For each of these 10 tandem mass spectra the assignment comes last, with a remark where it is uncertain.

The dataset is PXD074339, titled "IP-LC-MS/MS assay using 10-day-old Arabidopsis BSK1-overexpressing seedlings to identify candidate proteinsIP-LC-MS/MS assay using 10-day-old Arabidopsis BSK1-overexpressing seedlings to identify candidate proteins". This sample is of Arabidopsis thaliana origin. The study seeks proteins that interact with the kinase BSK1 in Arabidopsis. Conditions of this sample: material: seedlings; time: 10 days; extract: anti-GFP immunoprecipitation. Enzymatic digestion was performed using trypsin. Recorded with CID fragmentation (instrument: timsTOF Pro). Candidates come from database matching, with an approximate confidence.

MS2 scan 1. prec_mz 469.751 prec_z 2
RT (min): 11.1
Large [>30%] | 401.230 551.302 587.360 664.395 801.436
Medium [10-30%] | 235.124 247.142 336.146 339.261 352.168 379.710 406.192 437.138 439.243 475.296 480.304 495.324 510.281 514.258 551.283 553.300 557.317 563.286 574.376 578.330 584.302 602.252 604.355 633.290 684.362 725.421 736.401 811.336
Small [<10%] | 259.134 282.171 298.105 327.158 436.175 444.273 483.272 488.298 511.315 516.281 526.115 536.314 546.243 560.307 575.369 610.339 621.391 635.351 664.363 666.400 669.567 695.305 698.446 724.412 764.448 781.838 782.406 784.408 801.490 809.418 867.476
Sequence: unassigned

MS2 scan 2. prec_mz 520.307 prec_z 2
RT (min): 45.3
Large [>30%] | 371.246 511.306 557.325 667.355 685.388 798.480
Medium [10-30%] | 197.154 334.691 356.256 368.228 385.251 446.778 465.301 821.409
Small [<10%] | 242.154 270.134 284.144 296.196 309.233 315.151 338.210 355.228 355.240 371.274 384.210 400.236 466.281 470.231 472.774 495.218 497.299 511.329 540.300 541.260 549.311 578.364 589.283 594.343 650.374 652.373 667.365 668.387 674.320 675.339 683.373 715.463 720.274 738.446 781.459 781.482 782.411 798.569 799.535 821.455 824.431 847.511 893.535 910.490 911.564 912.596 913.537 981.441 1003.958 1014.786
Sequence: QLIQWPVR (moderate, 80%)
Assignments:
  242.154 b2
  338.210 b3-NH3
  355.240 b3
  371.246 y3
  511.306 precursor-H2O++
  540.300 y4-NH3
  557.325 y4
  685.388 y5
  798.480 y6
  911.564 y7

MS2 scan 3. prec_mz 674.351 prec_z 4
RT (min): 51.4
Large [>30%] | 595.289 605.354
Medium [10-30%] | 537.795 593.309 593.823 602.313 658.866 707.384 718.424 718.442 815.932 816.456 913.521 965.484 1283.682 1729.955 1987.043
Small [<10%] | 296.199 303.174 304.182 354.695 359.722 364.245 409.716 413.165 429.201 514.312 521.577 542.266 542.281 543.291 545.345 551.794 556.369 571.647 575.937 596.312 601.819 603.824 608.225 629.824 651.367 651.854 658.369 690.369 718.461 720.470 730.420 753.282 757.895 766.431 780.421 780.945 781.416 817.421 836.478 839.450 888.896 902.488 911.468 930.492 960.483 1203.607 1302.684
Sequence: LHLDEVKPEGVVNEAVEQIAYADR (high, 90%)
Molecular formula: C118H188N32O40
Bond coverage: 9 of 23
Stretches of unproven order: L1-L3, D4-V6, K7-E9, G10-V12, N13-E14, E17-Q18, A20-R24
Assignments:
  354.695 y6++
  364.245 b3
  409.716 y7-H2O++
  429.201 internal EAVE
  595.289 y5
  596.312 internal PEGVVN
  658.866 b12++
  690.369 y6-H2O
  707.384 b6
  780.421 b14++
  815.932 b15++
  817.421 y15++
  965.484 y8
  1729.955 b16
  1987.043 b18

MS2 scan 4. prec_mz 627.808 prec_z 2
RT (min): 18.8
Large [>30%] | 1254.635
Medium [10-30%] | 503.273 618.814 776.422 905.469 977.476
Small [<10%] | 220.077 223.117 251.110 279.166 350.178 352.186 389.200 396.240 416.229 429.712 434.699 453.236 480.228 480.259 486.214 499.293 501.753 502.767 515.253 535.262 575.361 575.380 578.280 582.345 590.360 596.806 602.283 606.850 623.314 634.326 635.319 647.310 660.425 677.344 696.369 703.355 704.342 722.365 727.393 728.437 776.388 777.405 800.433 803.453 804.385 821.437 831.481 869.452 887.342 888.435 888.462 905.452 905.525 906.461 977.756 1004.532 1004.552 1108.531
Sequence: SYVEVNREMK (high, 85%)
Molecular formula: C53H87N15O18S
Bond coverage: 6 of 9
Stretches of unproven order: S1-Y2, N6-E8
Assignments:
  251.110 b2
  350.178 b3
  453.236 y7++
  480.228 b8-H2O++
  502.767 y8++
  578.280 b5
  618.814 precursor-H2O++
  677.344 y5
  776.422 y6
  888.435 y7-NH3
  905.452 y7
  977.476 b8
  1004.532 y8
  1108.531 b9
  1254.635 precursor

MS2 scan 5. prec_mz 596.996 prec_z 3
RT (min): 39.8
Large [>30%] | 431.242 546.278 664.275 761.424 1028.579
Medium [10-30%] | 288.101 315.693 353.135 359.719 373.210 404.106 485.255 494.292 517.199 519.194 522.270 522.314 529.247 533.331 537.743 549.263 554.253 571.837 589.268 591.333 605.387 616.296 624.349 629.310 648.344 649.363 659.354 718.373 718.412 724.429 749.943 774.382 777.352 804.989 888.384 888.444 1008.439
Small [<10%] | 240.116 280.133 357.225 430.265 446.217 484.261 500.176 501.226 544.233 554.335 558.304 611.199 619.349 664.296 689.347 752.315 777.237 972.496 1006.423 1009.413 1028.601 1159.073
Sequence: GAYLKDIPNVANKVMR (moderate, 70%)
Assignments:
  533.331 y4
  591.333 precursor-NH3+++
  648.344 b6
  718.412 y6
  761.424 b7
  1028.579 y9

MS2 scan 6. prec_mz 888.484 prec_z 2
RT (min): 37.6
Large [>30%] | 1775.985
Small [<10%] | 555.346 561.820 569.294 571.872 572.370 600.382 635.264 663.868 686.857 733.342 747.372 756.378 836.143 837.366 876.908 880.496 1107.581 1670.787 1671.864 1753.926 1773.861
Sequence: no confident match

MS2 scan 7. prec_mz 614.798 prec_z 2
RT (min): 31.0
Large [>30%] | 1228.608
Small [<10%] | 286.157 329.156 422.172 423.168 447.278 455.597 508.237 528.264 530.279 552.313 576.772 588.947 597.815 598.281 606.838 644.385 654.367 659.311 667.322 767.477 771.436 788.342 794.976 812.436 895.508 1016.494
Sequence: no confident match

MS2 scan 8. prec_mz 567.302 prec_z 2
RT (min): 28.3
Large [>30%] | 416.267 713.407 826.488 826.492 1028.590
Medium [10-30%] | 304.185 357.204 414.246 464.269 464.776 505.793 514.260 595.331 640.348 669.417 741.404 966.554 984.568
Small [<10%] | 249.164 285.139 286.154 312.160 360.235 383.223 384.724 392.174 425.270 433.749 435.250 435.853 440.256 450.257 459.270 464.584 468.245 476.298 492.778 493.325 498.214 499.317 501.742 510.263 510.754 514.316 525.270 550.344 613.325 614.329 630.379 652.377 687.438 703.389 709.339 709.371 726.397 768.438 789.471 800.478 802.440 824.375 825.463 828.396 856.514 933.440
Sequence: not identified

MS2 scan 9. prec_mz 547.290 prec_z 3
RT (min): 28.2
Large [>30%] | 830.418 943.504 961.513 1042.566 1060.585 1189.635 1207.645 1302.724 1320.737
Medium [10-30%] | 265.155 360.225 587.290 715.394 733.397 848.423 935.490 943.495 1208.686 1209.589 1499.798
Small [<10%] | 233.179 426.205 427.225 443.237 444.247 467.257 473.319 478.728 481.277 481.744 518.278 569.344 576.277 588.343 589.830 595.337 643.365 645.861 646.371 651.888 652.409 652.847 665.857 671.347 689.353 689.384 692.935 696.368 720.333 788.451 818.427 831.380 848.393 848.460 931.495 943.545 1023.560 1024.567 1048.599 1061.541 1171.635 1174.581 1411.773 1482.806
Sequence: no reliable match

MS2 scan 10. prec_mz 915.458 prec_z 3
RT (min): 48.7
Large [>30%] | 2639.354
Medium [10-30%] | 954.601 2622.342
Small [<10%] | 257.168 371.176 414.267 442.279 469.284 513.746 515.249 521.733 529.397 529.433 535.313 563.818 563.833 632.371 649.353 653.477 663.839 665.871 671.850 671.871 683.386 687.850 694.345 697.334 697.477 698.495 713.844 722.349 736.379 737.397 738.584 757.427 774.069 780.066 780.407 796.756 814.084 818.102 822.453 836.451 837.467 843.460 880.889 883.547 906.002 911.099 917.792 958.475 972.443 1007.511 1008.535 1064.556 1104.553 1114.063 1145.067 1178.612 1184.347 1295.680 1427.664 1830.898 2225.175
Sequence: none found